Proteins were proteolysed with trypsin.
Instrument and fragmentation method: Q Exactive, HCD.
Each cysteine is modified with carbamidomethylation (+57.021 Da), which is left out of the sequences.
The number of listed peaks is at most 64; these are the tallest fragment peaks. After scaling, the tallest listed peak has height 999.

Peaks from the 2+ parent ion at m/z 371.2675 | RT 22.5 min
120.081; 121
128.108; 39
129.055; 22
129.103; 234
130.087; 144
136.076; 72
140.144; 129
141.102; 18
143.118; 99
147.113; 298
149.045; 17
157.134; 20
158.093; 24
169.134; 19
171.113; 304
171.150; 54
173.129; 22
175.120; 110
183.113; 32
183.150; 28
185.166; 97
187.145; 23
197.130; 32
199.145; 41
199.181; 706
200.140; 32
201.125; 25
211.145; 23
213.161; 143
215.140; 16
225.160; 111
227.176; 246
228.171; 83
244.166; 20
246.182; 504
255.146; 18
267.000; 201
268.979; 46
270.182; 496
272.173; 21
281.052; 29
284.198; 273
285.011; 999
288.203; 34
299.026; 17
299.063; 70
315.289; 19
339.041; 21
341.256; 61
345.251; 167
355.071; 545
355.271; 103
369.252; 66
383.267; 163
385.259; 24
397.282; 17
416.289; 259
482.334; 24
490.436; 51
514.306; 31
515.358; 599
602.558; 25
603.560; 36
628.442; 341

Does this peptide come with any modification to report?
None.

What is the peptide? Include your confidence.
ILVAVVK (0.99)

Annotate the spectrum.
129.10 y1-H2O, 130.09 y1-NH3, 147.11 y1, 199.18 a2, 227.18 b2, 228.17 y2-H2O, 246.18 y2, 270.18 int. VAV, 284.20 int. LVA, 345.25 y3, 369.25 int. VAVV, 383.27 int. LVAV, 397.28 b4, 416.29 y4, 515.36 y5, 628.44 y6